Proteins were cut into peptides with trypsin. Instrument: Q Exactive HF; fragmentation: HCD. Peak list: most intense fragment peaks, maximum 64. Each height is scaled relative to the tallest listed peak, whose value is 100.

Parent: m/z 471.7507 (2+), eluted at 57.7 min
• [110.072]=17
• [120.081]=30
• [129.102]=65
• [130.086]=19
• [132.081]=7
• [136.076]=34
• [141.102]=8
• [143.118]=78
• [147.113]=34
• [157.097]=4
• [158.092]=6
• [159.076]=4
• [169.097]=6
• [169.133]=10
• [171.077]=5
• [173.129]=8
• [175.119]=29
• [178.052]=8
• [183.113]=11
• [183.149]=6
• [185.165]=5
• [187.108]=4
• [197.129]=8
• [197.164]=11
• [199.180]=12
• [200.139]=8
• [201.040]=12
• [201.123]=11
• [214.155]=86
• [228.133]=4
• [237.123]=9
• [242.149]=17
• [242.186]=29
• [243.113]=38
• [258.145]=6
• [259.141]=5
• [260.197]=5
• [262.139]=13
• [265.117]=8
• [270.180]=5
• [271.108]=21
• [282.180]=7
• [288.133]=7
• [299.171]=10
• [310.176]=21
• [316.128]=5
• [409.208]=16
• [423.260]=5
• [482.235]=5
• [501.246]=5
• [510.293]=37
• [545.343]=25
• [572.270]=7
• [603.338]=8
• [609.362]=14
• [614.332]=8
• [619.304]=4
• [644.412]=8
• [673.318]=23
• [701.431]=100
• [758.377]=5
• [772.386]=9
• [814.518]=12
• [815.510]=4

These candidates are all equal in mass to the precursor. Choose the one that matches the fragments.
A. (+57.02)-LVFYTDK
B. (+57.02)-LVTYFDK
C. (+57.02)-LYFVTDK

B

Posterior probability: 0.85
Annotation: 147.113 -> y1; 262.139 -> y2; 409.208 -> y3; 572.270 -> y4; 673.318 -> y5; 772.386 -> y6; 270.180 -> b2; 129.102 -> y1-18; 130.086 -> y1-17; 143.118 -> a1; 242.186 -> a2; 120.081 -> imm F; 136.076 -> imm Y